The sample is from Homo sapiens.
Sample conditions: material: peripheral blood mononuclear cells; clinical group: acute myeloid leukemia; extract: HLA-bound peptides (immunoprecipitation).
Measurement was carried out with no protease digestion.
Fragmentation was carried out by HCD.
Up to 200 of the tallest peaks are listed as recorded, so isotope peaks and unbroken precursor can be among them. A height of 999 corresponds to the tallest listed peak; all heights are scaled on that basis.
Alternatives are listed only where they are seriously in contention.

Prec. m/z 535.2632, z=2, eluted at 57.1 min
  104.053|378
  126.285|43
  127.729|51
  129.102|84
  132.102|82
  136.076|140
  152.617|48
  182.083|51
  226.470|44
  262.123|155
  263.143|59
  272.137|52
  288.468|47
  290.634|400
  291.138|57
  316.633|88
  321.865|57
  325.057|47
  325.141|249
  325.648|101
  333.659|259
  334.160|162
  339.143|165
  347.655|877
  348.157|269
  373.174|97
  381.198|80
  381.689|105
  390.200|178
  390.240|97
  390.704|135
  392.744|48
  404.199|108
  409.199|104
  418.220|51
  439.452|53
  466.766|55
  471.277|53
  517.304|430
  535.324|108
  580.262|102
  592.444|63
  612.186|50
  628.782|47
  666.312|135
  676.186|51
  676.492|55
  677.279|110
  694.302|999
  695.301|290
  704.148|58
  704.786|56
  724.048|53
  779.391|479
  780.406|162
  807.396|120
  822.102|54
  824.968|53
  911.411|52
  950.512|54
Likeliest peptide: DRHNGNIML, 99%
Mods: none
Theoretical neutral mass: 1068.5135 Da
Precursor mass error: -1.5 ppm
Bond coverage: 7 of 8
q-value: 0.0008
Interpreted peaks: y1 +L = 132.10 | y2 +M = 263.14 | b2 +DR = 272.14 | b3 +H = 409.20 | b4(2+) +N = 262.12 | b5 +G = 580.26 | b5(2+) = 290.63 | b6 +N = 694.30 | b6(2+) = 347.66 | b7 +I = 807.40 | b7(2+) = 404.20 | b6-17 = 677.28 | b6-17(2+) = 339.14 | a3 = 381.20 | a6 = 666.31 | a7 = 779.39 | imm M = 104.05 | b5(2+)+i = 291.14 | b6(2+)+i = 348.16 | b6+i = 695.30